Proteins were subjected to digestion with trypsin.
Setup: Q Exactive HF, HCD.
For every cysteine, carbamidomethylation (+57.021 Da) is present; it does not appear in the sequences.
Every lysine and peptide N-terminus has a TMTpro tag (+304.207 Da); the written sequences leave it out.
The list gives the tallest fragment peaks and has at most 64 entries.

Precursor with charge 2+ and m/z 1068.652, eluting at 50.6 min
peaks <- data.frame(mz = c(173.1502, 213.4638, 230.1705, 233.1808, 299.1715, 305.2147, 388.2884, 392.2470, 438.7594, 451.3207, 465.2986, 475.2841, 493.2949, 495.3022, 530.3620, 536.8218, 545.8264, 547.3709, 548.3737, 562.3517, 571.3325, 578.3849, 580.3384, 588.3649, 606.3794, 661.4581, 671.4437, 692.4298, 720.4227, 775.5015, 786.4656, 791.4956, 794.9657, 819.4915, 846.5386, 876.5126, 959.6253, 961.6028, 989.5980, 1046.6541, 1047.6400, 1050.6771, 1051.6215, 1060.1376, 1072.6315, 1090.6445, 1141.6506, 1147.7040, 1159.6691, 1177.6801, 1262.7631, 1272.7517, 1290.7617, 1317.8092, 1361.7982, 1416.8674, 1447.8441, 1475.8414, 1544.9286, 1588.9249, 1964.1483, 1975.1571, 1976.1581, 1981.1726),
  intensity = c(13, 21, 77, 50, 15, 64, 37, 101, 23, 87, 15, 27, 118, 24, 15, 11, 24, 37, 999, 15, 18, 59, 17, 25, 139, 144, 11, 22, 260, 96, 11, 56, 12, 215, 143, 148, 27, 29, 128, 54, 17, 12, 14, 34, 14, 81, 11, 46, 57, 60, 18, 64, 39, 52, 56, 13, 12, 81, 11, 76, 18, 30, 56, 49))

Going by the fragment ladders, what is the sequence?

The precursor is at m/z 1068.652, its charge is 2+, and its neutral mass is 2135.289 Da.

The y series goes from the C-terminus, and its starting value is water plus a proton (19.018):
y1 451.3207: +432.3029 = K(+304.21)
y2 548.3737: +97.0530 = P
y3 661.4581: +113.0844 = L/I
y4 775.5015: +114.0434 = N
y5 846.5386: +71.0371 = A
y6 959.6253: +113.0867 = L/I
y7 1046.6541: +87.0288 = S
y8 1147.7040: +101.0499 = T
y10 1317.8092: +170.1052 = a gap (could be A + V, or G + L/I, in either order)
y11 1416.8674: +99.0582 = V
Spacing between the final y ion and MH+: 719.43 = unidentified residues

Reading the b ions from the N-terminus, with a proton (1.007) as the start:
b1 392.2470: +391.2397 = S with the terminal +304.21
b2 493.2949: +101.0479 = T
b3 606.3794: +113.0845 = L/I
b4 720.4227: +114.0433 = N
b5 819.4915: +99.0688 = V
b6 876.5126: +57.0211 = G
b7 989.5980: +113.0854 = L/I
b8 1090.6445: +101.0465 = T
b9 1177.6801: +87.0356 = S
b10 1290.7617: +113.0816 = L/I
b11 1361.7982: +71.0365 = A
b12 1475.8414: +114.0432 = N
b13 1588.9249: +113.0835 = L/I
How far from the last b ion to MH+ minus water? 529.36 = a gap (could be K(+304.21) + P, in either order)

With a calculated mass of 2135.281 Da, STINVGLTSIANLPK is the matched peptide. These steps cannot tell L from I.

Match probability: 0.99
Fragment ions:
  548.37 y2+
  720.42 b4+
  819.49 b5+
  876.51 b6+
  661.46 y3+
  846.54 y5+
  606.38 b3+
  989.60 b7+
  493.29 b2+
  392.25 b1+
  775.50 y4+
  451.32 y1+
  1475.84 b12+
  1090.64 b8+
  1588.92 b13+
  305.21 cleaved tag
  1272.75 b10-H2O+
  1177.68 b9+
  578.38 a3+
  1159.67 b9-H2O+
  1361.80 b11+
  791.50 a5+
  1046.65 y7+
  1317.81 y10+
  1147.70 y8+
  1290.76 b10+
  1060.14 precursor-NH3++
  961.60 a7+
  475.28 b2-H2O+
  959.63 y6+
  588.36 b3-H2O+
  692.43 a4+
  1262.76 a10+
  299.17 internal IAN
  530.36 y2-H2O+
  465.30 a2+
  1072.63 b8-H2O+
  1416.87 y11+
  1447.84 a12+